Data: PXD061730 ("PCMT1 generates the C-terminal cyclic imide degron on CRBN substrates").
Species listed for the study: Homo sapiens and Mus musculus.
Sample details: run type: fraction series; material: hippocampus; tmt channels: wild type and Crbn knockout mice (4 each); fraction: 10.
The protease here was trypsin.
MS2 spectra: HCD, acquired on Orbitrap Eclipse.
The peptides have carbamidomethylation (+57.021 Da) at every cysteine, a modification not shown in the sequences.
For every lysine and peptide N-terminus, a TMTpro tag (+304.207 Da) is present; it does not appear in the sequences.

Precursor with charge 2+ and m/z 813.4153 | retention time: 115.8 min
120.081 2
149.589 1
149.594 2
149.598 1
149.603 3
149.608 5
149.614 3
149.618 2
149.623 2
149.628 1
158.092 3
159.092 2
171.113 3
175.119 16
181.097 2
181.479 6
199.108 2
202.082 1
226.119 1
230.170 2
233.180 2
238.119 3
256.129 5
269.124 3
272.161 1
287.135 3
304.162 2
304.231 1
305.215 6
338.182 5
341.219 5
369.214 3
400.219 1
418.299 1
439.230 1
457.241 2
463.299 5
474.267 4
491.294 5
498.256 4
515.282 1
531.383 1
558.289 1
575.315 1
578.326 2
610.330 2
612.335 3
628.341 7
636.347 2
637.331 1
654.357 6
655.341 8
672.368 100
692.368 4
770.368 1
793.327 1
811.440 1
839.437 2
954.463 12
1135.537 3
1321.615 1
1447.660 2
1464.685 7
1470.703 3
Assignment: WSNFDPTGLER
Posterior probability: 99%
Theoretical neutral mass: 1624.8170 Da
Error: -0.6 ppm
Measured neutral mass: 1624.816 Da
Stretches of unproven order: G8-L9
Peak identities: 120.081: F immonium | 158.092: y1-NH3 | 159.092: W immonium | 171.113: GL internal | 175.119: y1 | 181.097: PT-H2O internal | 199.108: PT internal | 202.082: SN internal | 238.119: PTG-H2O internal | 256.129: PTG internal | 272.161: TGL internal | 287.135: y2-NH3 | 304.162: y2 | 305.215: tag ion | 369.214: PTGL internal | 400.219: y3-NH3 | 457.241: y4-NH3 | 463.299: a1 | 474.267: y4 | 491.294: b1 | 498.256: PTGLE internal | 558.289: y5-NH3 | 575.315: y5 | 578.326: b2 | 654.357: y6-H2O | 655.341: y6-NH3 | 672.368: y6 | 692.368: b3 | 770.368: y7-NH3 | 811.440: a4 | 839.437: b4 | 954.463: b5 | 1135.537: y10